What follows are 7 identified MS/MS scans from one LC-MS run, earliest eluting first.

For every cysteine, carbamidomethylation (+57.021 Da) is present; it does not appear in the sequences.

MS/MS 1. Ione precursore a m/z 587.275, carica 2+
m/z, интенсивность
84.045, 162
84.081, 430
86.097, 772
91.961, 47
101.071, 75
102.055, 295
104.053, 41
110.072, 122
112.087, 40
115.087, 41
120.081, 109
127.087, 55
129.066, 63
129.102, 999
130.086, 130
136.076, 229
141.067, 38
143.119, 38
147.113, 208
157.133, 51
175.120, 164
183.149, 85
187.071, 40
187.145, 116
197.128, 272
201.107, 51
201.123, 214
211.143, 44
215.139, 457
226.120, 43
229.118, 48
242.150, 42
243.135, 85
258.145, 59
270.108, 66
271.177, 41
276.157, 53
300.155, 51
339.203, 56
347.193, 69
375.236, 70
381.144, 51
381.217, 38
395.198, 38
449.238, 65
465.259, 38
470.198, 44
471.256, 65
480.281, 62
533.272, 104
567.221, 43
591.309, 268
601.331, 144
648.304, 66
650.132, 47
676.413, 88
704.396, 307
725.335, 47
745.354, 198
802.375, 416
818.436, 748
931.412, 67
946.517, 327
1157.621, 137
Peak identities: y1 +K = 147.113, y2 +E = 276.157, y3 +A = 347.193, y4 +W = 533.272, y5 +D = 648.304, y6 +P = 745.354, y7 +G = 802.375, y8 +E = 931.412, b2 +EL = 243.135, y1-H2O = 129.102, y1-NH3 = 130.086, y2-H2O = 258.145, a1 = 102.055, a2 = 215.139, int. GPD = 270.108, int. LEG = 300.155, imm(E-H2O) = 84.045, imm(K-NH3) = 84.081, imm(L/I) = 86.097
Proposed sequence: ELEGPDWAEK
Est. probability: 99%
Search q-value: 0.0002

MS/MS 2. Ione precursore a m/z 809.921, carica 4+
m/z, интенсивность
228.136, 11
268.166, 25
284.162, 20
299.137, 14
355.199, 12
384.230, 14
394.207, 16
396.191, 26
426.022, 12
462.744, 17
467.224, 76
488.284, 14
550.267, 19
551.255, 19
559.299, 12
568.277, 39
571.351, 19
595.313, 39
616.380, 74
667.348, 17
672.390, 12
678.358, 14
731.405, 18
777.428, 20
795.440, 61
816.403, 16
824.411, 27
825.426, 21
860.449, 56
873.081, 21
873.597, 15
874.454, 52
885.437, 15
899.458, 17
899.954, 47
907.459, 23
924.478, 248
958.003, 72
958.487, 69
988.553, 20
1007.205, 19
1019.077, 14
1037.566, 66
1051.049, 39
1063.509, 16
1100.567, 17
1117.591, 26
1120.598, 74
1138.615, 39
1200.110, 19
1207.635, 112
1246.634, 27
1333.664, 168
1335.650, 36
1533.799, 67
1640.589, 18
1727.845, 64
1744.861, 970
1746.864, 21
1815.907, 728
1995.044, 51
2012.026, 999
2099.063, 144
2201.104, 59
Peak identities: y4 = 488.284, y5 +K = 616.380, y6 +D = 731.405, y7 +E = 860.449, y8 +K = 988.553, y9 +E = 1117.591, y9²⁺ = 559.299, y10 +E = 1246.634, y11 +S = 1333.664, y13 +SI = 1533.799, y14²⁺ +N = 824.411, y15 +P = 1744.861, y16 +A = 1815.907, y17²⁺ +V = 958.003, y18 +P = 2012.026, y19 +S = 2099.063, y20²⁺ +T = 1100.567, b4 = 396.191, b5 +A = 467.224, b6 +T = 568.277, b8 +KV = 795.440, b9 +E = 924.478, b9²⁺ = 462.744, b10 +I = 1037.566, b11 +T = 1138.615, y15-NH3 = 1727.845, y16-H2O²⁺ = 899.458, y16-NH3²⁺ = 899.954, b6-H2O = 550.267, b6-NH3 = 551.255, b7-H2O = 678.358, b8-H2O = 777.428, b9-NH3 = 907.459, b11-H2O = 1120.598, b12-H2O = 1207.635, int. LN = 228.136, int. PVA = 268.166, int. SPV = 284.162, int. PNS = 299.137, int. SPVA = 355.199
Proposed sequence: (pyro)-QGLNATKVEITSPVAPNSISEEKEDKLAER
Est. probability: 99%
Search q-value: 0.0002

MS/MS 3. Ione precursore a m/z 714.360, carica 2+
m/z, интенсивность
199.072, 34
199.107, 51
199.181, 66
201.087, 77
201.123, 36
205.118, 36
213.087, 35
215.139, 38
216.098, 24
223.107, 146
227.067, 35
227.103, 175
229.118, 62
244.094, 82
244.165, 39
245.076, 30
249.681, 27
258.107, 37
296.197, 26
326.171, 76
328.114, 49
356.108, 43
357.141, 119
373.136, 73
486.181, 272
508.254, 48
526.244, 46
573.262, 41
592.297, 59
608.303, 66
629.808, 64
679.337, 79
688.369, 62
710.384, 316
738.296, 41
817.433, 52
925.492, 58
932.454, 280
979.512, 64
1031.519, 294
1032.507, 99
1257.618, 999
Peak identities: y6 = 688.369, y7 +E = 817.433, y8 +D = 932.454, y9 +V = 1031.519, y11 +PE = 1257.618, y2-NH3 = 201.123, int. PEV = 326.171
Proposed sequence: VAPEVDEWINGAK
Est. probability: 90%
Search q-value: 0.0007

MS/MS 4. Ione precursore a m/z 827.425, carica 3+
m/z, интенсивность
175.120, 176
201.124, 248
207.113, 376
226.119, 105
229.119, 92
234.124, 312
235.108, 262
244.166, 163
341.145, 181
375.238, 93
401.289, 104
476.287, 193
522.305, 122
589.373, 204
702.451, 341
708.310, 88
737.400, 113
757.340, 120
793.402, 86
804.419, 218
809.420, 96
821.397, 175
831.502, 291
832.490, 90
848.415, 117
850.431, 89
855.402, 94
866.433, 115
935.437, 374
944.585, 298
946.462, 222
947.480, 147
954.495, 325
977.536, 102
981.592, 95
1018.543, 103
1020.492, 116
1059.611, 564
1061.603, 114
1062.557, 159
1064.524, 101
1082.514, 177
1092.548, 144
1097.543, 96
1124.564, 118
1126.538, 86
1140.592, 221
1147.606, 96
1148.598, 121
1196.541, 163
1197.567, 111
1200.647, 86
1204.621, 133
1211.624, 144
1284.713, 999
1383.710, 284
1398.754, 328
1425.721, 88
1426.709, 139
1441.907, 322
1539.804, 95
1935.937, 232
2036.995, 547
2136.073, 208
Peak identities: y1 +R = 175.120, y4 +STI = 476.287, y5 +L = 589.373, y6 +I = 702.451, y7 +E = 831.502, y8 +L = 944.585, y9 +D = 1059.611, y11 +PQ = 1284.713, y12 +N = 1398.754, b10 = 1082.514, b11 +N = 1196.541, b17²⁺ = 946.462, a2 = 234.124, int. PQD = 341.145
Proposed sequence: NFPSGHNNTINPQDLEILSTIR
Est. probability: 90%
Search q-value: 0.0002

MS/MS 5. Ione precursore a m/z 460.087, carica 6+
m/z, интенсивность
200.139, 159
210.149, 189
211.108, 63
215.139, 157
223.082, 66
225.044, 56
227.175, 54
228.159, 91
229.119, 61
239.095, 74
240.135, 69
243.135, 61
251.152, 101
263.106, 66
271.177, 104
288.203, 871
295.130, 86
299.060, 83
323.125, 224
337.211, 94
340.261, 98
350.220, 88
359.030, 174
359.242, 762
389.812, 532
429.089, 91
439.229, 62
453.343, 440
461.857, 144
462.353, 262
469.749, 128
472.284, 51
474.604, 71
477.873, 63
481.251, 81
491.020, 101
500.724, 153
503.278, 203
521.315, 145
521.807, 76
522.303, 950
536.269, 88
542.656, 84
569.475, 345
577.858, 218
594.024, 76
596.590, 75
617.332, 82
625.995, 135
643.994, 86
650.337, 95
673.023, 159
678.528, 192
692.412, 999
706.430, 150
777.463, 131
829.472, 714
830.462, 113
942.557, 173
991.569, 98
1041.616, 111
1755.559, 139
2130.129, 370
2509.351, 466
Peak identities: y2 +LR = 288.203, y3 +A = 359.242, y4 +Y = 522.303, y6 +GL = 692.412, y7 +H = 829.472, y8 +L = 942.557, y9 +V = 1041.616, y9²⁺ = 521.315, y10²⁺ +L = 577.858, y12²⁺ +EK = 706.430, y14³⁺ +DV = 542.656, y2-NH3 = 271.177, b2-NH3 = 211.108, a2 = 200.139, int. LE-CO = 215.139, int. VE = 229.119, int. LE = 243.135, int. LH = 251.152, int. VLH = 350.220
Proposed sequence: NLEEIKKCDDVEKLVLHGLYALR
Est. probability: 90%
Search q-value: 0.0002

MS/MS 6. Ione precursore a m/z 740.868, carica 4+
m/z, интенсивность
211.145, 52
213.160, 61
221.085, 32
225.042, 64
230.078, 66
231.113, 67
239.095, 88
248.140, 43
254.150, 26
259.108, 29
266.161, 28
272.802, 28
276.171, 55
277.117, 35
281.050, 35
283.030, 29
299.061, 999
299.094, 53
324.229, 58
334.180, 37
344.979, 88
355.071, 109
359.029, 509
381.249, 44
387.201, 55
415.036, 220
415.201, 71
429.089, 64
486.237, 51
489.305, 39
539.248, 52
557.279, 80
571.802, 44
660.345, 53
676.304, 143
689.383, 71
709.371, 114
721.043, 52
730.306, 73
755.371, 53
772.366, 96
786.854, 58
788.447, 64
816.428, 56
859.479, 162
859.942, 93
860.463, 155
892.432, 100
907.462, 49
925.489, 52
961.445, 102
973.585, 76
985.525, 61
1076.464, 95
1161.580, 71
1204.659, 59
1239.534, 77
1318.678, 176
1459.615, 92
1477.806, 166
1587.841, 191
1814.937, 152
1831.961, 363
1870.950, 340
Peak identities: y4 = 539.248, y5 +H = 676.304, y8 +GEV = 961.445, y9 +D = 1076.464, y10 +Y = 1239.534, y12 +GY = 1459.615, y12²⁺ = 730.306, y13²⁺ +L = 786.854, y2-H2O = 230.078, b2-NH3 = 259.108, b4-NH3 = 415.201, b5-NH3 = 486.237, b6-NH3 = 557.279, b8-H2O = 772.366, b11-NH3 = 1161.580, a2 = 248.140
Proposed sequence: QFGVAASEFKIPILGYYDGEVHKYDN
Est. probability: 90%
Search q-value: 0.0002

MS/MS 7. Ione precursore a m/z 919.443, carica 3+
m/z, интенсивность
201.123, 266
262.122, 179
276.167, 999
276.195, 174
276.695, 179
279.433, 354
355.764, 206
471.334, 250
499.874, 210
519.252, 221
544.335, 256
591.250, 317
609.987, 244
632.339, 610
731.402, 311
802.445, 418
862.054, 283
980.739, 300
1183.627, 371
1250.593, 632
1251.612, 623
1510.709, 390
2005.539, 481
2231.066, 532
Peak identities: y2 +TR = 276.167, y5 +AGD = 519.252, y6 +L = 632.339, y7 +V = 731.402, y8 +A = 802.445, y12 = 1250.593, b2 +FN = 262.122, b5-H2O = 591.250, int. TV = 201.123
Proposed sequence: FNPYSDNGGTVLGIAGEDFAVLAGDTR
Est. probability: 90%
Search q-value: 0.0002

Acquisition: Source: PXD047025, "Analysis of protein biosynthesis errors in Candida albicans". Sample from Candida albicans. The proteins underwent trypsin digestion. Spectra from Q Exactive.